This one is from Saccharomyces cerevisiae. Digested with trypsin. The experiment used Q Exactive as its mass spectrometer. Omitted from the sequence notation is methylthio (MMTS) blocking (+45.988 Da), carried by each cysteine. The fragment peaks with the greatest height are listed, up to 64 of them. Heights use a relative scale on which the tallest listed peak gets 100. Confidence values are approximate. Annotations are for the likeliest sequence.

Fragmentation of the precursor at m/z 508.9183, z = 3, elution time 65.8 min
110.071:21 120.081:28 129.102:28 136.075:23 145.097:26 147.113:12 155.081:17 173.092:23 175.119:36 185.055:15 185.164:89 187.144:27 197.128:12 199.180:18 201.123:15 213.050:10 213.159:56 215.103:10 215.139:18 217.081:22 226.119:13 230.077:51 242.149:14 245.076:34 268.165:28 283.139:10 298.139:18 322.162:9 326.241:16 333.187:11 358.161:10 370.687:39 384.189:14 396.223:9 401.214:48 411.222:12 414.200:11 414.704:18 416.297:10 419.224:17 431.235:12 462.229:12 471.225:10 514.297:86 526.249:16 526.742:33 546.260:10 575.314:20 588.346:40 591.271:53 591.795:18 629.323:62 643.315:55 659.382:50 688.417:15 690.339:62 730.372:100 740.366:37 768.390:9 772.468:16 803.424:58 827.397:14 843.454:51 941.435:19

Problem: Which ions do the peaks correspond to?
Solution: 175.119 (y1 +R), 333.187 (y3 +SA), 462.229 (y4 +E), 575.314 (y5 +I), 690.339 (y6 +D), 827.397 (y7 +H), 414.200 (y7²⁺), 941.435 (y8 +N), 471.225 (y8²⁺), 591.795 (y10²⁺ +IQ), 230.077 (b2 +DN), 526.249 (y9-H2O²⁺), 526.742 (y9-NH3²⁺), 213.050 (b2-NH3), 110.071 (imm. H)

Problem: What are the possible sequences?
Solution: DNIIQNHDIESAR
Probability: 99%

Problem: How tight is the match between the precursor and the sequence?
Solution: The mass error is +0.2 ppm, as the calculated m/z is 508.9182.